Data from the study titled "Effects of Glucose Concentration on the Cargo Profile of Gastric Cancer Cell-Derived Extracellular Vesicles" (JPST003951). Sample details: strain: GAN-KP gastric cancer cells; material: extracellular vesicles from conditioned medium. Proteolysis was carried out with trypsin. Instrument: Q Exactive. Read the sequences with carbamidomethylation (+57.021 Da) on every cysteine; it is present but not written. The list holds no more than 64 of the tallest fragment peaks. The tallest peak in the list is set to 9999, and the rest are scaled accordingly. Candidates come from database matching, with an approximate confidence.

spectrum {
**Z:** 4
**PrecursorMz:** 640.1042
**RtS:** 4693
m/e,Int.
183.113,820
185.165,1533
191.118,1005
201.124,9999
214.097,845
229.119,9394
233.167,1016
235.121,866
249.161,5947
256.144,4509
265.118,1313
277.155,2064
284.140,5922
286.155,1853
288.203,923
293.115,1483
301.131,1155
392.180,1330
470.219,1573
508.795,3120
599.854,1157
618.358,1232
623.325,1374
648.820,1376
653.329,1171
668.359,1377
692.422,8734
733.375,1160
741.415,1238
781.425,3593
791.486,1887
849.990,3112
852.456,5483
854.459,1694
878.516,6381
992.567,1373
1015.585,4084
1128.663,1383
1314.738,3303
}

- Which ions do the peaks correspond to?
  201.124 -> a2, 229.119 -> b2, 235.121 -> internal-PH, 249.161 -> internal-YI-CO, 256.144 -> internal-PW-CO, 265.118 -> internal-EY-CO, 277.155 -> internal-YI, 284.140 -> internal-PW, 286.155 -> internal-WV, 288.203 -> y2, 293.115 -> internal-EY, 392.180 -> b3, 470.219 -> internal-PWW, 668.359 -> internal-PWWVV, 692.422 -> y6, 791.486 -> y7, 849.990 -> y14²⁺, 878.516 -> y8, 1015.585 -> y9, 1128.663 -> y10, 1314.738 -> y11

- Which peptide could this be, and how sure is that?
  {"VEYIAPWWVVWLHSVPHLGLR": "99%"}

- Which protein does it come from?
  Protein tweety homolog 2 (Ttyh2, Q3TH73), residues 6 to 26.